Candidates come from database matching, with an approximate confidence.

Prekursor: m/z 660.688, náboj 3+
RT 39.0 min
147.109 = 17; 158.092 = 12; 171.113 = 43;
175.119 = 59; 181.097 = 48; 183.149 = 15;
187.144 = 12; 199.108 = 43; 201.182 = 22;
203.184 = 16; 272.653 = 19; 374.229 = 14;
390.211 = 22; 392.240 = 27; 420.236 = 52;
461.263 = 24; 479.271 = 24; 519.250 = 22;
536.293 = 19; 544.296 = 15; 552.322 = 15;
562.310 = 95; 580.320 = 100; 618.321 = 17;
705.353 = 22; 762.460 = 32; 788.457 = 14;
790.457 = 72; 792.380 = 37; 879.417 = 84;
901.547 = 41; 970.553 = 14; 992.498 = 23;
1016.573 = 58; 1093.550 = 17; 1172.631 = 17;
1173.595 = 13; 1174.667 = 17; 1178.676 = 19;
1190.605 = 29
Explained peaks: {"y1-NH3": 158.092, "int TP-CO": 171.113, "y1": 175.119, "int TP-H2O": 181.097, "int TP": 199.108, "y3": 390.211, "b1": 392.240, "b2-H2O": 461.263, "b2": 479.271, "y4": 519.250, "a3": 552.322, "b3-H2O": 562.310, "b3": 580.320, "y5": 618.321, "y6": 705.353, "a5": 762.460, "b5": 790.457, "y7": 792.380, "y8": 879.417, "b7-H2O": 970.553, "y9": 992.498, "y10": 1093.550, "y11-NH3": 1173.595, "y11": 1190.605}
Matches:
1) [+304.2054]-SSTPLPTISSSVENTR (0.99)
Theoretical neutral mass: 1979.0478 Da | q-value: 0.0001 | Organism: Capra hircus | Residues whose order the peaks leave open: P4-L5, N14-T15

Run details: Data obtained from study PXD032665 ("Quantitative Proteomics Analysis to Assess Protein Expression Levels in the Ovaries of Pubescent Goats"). In terms of species, the sample is from Capra hircus. Sample conditions: strain: Anhui white goat; material: ovary; itraq mix: prepubertal and pubertal ovaries. Proteolytic enzyme: trypsin. Data were collected on Q Exactive HF.